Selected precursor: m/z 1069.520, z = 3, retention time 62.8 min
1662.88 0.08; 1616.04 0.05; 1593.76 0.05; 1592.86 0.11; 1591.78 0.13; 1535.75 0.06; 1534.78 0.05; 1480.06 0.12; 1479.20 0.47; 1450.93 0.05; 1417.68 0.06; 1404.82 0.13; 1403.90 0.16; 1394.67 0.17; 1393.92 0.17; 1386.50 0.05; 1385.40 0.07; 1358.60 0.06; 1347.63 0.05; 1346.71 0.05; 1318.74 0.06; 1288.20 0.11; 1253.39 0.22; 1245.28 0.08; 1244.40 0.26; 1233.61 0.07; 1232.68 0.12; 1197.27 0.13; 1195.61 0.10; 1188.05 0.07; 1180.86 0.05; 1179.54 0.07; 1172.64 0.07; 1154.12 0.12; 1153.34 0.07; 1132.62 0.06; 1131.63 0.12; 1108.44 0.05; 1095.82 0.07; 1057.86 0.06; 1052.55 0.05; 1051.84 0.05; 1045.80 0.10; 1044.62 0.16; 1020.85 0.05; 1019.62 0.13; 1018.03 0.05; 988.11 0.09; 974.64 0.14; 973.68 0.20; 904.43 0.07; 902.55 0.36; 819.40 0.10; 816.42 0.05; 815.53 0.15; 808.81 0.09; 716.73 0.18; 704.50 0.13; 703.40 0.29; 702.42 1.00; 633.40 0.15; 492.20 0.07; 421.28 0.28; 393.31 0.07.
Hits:
#1 HLGLPDSVTVC(cam)HDIAGMGNTSAASIPIAMDR, 99%
Mods: carbamidomethylation on C11
Formula: C134H220N40O45S3
Monoisotopic mass: 3205.5318 Da
Measured neutral mass: 3205.538 Da
Order taken from the database: H1-D6, S7-V8, T9-V10, H12-D13, P26-I27, A28-R31
Peak labels: 492.20 -> y4; 702.42 -> y6; 815.53 -> y7; 902.55 -> y8; 973.68 -> y9; 1044.62 -> y10; 1131.63 -> y11; 1232.68 -> y12; 1346.71 -> y13; 1403.90 -> y14; 1534.78 -> y15; 1591.78 -> y16; 1662.88 -> y17; 633.40 -> b6; 819.40 -> b8; 1019.62 -> b10; 1179.54 -> b11; 716.73 -> b13(2+); 808.81 -> b15(2+); 988.11 -> b19(2+); 1153.34 -> b23(2+); 1253.39 -> b25(2+); 393.31 -> a4; 421.28 -> y3 or b4; 1244.40 -> y24(2+) or b25-H2O(2+); 1393.92 -> b28(2+) or y27(2+); 703.40 -> y6 M+1; 816.42 -> y7 M+1; 974.64 -> y9 M+1; 1045.80 -> y10 M+1; 1132.62 -> y11 M+1; 1233.61 -> y12 M+1; 1347.63 -> y13 M+1; 1404.82 -> y14 M+1; 1592.86 -> y16 M+1

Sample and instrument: Sample source (organism): Cutibacterium granulosum DSM 20700. The digesting enzyme was trypsin. Acquisition: CID on Orbitrap Fusion Lumos. Fragment tolerance: 0.5 m/z.